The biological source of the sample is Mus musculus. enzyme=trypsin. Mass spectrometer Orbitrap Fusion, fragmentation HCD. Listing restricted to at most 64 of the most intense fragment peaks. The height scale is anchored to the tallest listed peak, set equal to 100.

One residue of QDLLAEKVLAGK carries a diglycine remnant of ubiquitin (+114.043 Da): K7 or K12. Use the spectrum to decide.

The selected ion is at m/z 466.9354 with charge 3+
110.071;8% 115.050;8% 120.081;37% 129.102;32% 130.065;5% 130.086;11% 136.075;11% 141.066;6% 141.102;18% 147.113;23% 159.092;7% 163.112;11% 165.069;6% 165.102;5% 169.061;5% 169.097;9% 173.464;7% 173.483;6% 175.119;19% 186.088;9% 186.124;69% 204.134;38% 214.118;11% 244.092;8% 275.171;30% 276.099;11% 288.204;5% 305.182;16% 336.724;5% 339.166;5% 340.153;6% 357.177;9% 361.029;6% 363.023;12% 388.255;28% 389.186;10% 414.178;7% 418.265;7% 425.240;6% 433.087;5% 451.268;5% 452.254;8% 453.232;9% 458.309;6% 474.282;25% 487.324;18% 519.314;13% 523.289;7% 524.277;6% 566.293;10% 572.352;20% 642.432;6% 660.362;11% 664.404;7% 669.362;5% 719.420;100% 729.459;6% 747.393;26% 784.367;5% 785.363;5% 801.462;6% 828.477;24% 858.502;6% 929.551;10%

y2 at 204.134, y3 at 275.171 and y4 at 388.255 can be explained by K7 but not by K12. The site of modification is K7; the peptide is QDLLAEK[GG]VLAGK.

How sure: 99%
Fragment annotation: 147.113 (y1 +K), 204.134 (y2 +G), 275.171 (y3 +A), 388.255 (y4 +L), 487.324 (y5 +V), 729.459 (y6 +K[GG]), 858.502 (y7 +E), 244.092 (b2 +QD), 357.177 (b3 +L), 129.102 (y1-H2O), 130.086 (y1-NH3), 186.124 (y2-H2O), 339.166 (b3-H2O), 340.153 (b3-NH3), 452.254 (b4-H2O), 453.232 (b4-NH3), 523.289 (b5-H2O)